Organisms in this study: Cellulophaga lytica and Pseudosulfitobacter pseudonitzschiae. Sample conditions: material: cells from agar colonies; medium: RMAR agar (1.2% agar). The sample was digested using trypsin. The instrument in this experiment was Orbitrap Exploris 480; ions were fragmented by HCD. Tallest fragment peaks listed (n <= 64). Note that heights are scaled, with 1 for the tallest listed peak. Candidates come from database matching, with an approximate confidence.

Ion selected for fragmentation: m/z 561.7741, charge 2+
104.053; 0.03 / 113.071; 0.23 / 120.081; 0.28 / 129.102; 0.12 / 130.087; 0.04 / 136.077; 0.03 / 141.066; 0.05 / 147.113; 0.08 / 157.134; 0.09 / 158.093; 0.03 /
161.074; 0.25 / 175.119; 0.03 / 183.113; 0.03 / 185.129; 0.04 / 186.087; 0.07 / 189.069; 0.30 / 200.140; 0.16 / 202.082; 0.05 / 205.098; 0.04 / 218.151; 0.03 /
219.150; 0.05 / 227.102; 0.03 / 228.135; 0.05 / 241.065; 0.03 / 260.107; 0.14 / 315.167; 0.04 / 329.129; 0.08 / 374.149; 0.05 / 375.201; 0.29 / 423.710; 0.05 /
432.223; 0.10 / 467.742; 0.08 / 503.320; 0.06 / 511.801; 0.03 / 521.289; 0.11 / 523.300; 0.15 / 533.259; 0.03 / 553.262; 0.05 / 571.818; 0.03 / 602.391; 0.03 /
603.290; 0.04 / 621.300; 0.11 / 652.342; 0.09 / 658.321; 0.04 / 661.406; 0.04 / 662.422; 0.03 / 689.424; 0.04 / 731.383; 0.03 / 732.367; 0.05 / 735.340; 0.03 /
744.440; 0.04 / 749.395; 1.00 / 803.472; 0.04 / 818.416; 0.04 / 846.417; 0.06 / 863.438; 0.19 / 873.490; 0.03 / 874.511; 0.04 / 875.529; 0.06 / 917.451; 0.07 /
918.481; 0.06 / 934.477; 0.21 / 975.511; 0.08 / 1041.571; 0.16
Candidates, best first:
  GMANPEGYRK - 99%
Modifications: none
Monoisotopic mass: 1121.5288 Da
Precursor error: +4.3 ppm
Share of listed intensity explained: 60%
Cleavages seen: 7 of 9
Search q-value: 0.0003
Observed mass: 1121.534 Da
Peptide ends: one end was not made by the enzyme
Fragment assignments:
104.053  imm M
129.102  y1-H2O+
130.087  y1-NH3+
136.077  imm Y
147.113  y1+
158.093  internal-AN-CO
161.074  a2+
186.087  internal-AN
189.069  b2+
227.102  internal-PE
260.107  b3+
374.149  b4+
375.201  y6++
423.710  y7-NH3++
432.223  y7++
467.742  y8++
523.300  y4+
533.259  y9++
553.262  prec-NH3++
603.290  internal-PEGYR
652.342  y5+
731.383  y6-H2O+
732.367  y6-NH3+
749.395  y6+
846.417  y7-NH3+
863.438  y7+
917.451  y8-NH3+
934.477  y8+